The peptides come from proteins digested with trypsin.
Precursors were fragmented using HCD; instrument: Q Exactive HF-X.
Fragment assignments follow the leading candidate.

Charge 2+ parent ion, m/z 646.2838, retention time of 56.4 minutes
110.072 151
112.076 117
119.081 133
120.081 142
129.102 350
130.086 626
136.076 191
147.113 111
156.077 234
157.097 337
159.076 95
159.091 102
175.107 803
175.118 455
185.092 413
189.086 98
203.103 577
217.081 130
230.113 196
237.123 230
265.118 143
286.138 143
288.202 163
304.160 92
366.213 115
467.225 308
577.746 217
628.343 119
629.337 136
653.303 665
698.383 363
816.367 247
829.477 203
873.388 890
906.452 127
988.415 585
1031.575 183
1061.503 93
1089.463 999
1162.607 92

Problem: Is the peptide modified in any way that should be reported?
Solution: No, nothing to report.

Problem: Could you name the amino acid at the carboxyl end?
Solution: R, arginine.

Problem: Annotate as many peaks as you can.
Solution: 175.12 -> y1, 304.16 -> y2, 467.23 -> y3, 653.30 -> y4, 816.37 -> y5, 873.39 -> y6, 1089.46 -> y8, 203.10 -> b2, 185.09 -> b2-H2O, 286.14 -> b3-H2O, 175.11 -> a2, 189.09 -> int. TD-CO, 217.08 -> int. TD, 136.08 -> immonium Y, 159.09 -> immonium W

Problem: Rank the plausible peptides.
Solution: TTTDGYWYER, confident

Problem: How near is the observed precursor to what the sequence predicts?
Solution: Theoretical m/z = 646.2831, thus error = +1.1 ppm.